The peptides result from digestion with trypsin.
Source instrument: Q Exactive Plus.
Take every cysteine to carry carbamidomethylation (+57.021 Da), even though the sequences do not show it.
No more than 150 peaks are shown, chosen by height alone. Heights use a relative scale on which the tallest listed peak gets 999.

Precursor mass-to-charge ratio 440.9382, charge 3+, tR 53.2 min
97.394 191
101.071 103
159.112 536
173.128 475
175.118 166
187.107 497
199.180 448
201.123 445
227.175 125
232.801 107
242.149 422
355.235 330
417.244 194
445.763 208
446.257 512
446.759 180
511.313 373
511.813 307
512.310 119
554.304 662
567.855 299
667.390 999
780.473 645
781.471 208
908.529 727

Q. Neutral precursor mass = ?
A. 1319.793 Da, from (m/z − 1.00728) × 3.

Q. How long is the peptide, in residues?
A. 11 residues in total.

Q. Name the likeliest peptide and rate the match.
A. {"VSLLQILHLER": "near certain"}

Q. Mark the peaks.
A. 101.071 (imm Q), 159.112 (a2), 173.128 (internal SL-CO), 175.118 (y1), 187.107 (b2), 199.180 (internal LL-CO), 201.123 (internal SL), 227.175 (internal LL), 242.149 (internal LQ), 355.235 (internal LLQ), 417.244 (y3), 445.763 (y7-H2O^2), 446.257 (y7-NH3^2), 446.759 (y7-NH3^2 iso1), 511.313 (y8^2), 511.813 (y8^2 iso1), 512.310 (y8^2 iso2), 554.304 (y4), 567.855 (y9^2), 667.390 (y5), 780.473 (y6), 781.471 (y6 iso1), 908.529 (y7)

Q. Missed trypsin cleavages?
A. Zero missed sites.

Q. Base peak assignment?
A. m/z 667.390 is y5: the last 5 residues (LHLER), charge 1+.

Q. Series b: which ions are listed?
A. b2.

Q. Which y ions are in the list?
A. y1, y3, y4, y5, y6, y7, y8 and y9.